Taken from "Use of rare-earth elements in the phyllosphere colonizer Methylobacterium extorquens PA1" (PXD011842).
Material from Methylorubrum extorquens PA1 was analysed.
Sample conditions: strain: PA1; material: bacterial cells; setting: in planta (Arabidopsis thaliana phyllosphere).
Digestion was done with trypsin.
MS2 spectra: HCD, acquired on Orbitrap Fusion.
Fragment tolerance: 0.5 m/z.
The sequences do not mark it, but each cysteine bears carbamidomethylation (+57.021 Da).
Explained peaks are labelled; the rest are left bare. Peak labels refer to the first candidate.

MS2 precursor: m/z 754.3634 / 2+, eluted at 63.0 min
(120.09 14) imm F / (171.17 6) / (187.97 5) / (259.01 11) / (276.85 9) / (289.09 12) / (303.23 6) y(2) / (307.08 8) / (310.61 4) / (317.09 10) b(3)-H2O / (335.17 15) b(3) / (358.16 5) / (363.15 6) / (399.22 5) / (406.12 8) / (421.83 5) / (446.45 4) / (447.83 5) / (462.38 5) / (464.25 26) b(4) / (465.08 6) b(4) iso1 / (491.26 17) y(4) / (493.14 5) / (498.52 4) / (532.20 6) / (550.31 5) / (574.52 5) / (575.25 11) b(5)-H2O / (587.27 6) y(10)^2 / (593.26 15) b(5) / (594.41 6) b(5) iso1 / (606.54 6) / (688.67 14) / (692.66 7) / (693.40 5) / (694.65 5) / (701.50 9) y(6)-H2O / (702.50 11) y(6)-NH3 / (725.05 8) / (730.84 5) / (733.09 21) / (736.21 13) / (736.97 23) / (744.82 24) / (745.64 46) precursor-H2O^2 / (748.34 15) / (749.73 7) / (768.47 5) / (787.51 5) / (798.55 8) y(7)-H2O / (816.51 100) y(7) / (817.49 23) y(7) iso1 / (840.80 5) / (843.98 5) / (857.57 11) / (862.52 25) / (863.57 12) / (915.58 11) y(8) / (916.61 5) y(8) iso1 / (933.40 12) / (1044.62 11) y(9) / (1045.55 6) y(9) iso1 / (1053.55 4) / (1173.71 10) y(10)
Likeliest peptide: (+43.01)-GSFEEVPLDGMRK, 85%
Monoisotopic mass: 1506.7137 Da; Bonds covered: 6 of 12; Observed mass: 1506.712 Da